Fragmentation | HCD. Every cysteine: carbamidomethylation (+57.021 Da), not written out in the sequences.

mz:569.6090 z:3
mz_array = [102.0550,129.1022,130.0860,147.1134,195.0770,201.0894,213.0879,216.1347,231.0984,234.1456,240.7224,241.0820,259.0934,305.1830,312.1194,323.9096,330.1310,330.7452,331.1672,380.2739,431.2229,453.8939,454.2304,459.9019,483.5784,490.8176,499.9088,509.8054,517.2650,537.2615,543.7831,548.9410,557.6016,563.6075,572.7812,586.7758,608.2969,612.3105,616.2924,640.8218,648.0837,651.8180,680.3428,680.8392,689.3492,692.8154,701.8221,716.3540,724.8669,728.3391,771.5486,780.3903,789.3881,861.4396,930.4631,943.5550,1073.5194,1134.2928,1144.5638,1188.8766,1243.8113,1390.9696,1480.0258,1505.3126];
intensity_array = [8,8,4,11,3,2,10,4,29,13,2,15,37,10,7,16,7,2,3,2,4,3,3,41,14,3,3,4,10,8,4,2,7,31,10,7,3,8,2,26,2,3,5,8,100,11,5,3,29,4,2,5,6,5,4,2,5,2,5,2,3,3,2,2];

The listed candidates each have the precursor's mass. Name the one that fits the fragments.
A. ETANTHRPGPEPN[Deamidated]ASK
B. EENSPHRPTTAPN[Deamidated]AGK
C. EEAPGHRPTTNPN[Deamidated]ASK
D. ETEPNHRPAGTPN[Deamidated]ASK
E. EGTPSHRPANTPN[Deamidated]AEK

C, namely EEAPGHRPTTNPN[Deamidated]ASK.

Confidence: almost certain, 99%
Explained peaks: 147.1134 [y1] | 234.1456 [y2] | 305.1830 [y3] | 517.2650 [y5] | 930.4631 [y9] | 543.7831 [y10^2] | 612.3105 [y11^2] | 640.8218 [y12^2] | 689.3492 [y13^2] | 459.9019 [y13^3] | 724.8669 [y14^2] | 483.5784 [y14^3] | 789.3881 [y15^2] | 259.0934 [b2] | 330.1310 [b3] | 701.8221 [b13^2] | 129.1022 [y1-18] | 130.0860 [y1-17] | 216.1347 [y2-18] | 680.3428 [y13-18^2] | 680.8392 [y13-17^2] | 716.3540 [y14-17^2] | 780.3903 [y15-18^2] | 241.0820 [b2-18] | 312.1194 [b3-18] | 586.7758 [b11-18^2] | 692.8154 [b13-18^2] | 728.3391 [b14-18^2] | 102.0550 [a1] | 231.0984 [a2] | 563.6075 [prec-18^3] | 201.0894 [int. EA] | 213.0879 [int. PN[Deamidated]]